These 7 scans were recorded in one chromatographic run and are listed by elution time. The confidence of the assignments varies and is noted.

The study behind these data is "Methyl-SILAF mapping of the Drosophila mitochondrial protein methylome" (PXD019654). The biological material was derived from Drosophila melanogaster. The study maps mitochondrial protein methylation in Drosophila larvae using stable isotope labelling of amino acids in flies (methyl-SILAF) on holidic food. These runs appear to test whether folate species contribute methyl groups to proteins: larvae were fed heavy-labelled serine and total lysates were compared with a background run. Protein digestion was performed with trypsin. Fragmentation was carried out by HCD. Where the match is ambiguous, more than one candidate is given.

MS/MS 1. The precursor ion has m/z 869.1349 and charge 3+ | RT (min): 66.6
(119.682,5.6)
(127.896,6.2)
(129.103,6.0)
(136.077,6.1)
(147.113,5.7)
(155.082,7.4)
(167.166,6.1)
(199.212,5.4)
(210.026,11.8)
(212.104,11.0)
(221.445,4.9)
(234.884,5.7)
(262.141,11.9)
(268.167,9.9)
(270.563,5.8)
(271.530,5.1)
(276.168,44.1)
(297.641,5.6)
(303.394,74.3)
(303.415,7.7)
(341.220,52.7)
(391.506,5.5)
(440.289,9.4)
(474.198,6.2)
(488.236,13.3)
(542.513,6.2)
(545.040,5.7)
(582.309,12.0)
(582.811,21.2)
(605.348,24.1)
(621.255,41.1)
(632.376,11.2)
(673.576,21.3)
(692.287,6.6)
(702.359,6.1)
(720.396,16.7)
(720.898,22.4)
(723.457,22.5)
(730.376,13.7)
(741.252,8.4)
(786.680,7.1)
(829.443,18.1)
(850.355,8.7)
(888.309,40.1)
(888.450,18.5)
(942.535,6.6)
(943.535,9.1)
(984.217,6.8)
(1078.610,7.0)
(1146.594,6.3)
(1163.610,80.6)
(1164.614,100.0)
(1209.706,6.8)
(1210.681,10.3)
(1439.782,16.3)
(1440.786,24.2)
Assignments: -
Potential peptides: unassigned

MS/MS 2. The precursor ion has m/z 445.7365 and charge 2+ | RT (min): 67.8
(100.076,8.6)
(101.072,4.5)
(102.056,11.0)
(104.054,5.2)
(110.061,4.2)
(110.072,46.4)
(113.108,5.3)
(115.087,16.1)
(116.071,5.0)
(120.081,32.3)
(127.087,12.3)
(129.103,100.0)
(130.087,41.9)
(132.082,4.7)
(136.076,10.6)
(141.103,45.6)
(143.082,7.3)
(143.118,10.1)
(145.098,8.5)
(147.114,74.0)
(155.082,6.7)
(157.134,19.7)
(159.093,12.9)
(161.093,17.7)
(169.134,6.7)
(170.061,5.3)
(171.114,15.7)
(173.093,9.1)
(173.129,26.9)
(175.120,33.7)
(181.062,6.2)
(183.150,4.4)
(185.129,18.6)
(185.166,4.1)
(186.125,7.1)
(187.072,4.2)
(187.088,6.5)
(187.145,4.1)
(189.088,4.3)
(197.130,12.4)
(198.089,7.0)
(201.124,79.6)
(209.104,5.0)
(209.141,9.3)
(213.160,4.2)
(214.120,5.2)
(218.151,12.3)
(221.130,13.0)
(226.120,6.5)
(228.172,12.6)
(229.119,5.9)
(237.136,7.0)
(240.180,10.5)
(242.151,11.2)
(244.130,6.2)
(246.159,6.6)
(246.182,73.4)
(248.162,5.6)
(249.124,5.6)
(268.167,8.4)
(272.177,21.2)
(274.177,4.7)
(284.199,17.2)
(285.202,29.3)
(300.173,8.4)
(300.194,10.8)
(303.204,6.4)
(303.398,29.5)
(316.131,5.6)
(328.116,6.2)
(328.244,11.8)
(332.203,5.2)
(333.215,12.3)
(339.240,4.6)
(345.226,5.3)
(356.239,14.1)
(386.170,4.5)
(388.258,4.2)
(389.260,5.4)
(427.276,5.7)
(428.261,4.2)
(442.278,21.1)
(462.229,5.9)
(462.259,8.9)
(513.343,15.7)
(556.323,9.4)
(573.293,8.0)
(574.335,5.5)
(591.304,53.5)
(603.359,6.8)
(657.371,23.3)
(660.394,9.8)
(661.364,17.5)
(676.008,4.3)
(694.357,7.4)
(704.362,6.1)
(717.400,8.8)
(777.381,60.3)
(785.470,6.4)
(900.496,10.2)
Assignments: 147.114 [y1] | 246.182 [y2] | 333.215 [y3] | 462.259 [y4] | 591.304 [y5] | 777.381 [y6] | 300.173 [b2] | 129.103 [y1-18] | 130.087 [y1-17] | 228.172 [y2-18] | 573.293 [y5-18] | 272.177 [a2] | 102.056 [Imm-E] | 159.093 [Imm-W]
Potential peptides:
#1 IWEESVK, probability 95%
Share of listed intensity explained: 34%

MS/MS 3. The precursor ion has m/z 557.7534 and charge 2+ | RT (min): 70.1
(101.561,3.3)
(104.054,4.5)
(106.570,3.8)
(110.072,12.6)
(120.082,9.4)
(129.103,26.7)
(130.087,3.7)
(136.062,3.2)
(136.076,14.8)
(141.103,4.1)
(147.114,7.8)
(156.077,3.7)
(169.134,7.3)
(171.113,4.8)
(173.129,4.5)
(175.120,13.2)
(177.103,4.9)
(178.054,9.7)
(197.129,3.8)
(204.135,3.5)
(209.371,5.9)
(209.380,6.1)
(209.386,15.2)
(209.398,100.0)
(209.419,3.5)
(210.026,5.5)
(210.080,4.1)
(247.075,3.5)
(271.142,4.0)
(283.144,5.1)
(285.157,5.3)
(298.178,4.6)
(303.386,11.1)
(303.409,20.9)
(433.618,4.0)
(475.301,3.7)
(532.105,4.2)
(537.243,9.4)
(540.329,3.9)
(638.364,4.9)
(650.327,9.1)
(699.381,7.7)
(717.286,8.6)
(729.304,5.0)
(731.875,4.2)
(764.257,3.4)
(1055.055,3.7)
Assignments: -
Potential peptides: no confident match

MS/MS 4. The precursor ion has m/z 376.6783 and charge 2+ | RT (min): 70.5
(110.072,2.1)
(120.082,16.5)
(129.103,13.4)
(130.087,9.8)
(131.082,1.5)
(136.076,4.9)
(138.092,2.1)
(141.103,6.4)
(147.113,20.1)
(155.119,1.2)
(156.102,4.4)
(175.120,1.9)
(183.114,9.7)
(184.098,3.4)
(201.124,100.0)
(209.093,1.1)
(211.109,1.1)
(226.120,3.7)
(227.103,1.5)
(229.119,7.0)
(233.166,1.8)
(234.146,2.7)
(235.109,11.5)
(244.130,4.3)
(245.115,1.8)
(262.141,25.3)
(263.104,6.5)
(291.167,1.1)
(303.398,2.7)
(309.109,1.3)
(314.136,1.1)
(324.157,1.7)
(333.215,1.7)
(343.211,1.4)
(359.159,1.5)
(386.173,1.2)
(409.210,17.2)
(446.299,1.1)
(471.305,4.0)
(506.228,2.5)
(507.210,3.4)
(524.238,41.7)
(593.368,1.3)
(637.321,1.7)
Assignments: -
Potential peptides: unassigned

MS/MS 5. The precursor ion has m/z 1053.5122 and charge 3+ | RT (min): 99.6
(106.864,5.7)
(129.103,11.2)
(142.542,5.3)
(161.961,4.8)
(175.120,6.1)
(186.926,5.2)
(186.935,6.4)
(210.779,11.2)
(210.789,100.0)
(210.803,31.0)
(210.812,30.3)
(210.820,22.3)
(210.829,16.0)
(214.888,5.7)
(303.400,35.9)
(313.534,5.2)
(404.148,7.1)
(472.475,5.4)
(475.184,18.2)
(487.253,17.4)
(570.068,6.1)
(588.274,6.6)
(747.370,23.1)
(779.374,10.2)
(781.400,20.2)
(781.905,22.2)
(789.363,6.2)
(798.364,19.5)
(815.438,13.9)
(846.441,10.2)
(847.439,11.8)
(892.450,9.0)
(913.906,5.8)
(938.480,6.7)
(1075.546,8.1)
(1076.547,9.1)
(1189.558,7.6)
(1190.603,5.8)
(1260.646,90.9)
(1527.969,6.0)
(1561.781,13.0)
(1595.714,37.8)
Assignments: -
Potential peptides: unidentified

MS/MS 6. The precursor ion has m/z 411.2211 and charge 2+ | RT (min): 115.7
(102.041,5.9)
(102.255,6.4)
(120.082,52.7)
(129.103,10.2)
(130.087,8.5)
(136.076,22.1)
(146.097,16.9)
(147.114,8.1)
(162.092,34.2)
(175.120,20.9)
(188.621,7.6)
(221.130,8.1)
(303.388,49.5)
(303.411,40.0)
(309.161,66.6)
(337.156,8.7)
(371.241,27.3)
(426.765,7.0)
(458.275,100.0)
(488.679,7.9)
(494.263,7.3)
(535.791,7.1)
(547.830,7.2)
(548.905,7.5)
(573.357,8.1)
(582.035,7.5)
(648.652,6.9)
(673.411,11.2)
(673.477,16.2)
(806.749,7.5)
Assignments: -
Potential peptides: unassigned

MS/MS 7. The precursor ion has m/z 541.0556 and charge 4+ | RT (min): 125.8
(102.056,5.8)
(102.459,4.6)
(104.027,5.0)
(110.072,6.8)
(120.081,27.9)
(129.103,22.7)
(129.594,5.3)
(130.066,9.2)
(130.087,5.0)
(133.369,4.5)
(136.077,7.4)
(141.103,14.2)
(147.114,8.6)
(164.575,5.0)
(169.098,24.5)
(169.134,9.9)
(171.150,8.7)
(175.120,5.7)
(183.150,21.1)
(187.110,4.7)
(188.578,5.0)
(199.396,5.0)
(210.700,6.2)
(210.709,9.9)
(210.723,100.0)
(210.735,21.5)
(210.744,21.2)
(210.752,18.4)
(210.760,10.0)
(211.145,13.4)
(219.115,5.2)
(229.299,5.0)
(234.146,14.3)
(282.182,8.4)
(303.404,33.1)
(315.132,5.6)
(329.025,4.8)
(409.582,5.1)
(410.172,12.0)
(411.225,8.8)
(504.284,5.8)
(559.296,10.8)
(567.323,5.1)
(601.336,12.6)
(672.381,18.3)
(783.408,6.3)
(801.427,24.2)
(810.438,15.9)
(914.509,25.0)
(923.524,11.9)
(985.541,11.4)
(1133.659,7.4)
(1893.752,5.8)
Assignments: 147.114 [y1] | 234.146 [y2] | 810.438 [y7] | 923.524 [y8] | 1133.659 [y10] | 504.284 [b4] | 601.336 [b5] | 129.103 [y1-18] | 130.087 [y1-17] | 102.056 [Imm-E] | 120.081 [Imm-F] | 136.077 [Imm-Y]
Potential peptides:
#1 LKDFPIANEPILGYLKDSK, probability 90%
Share of listed intensity explained: 21%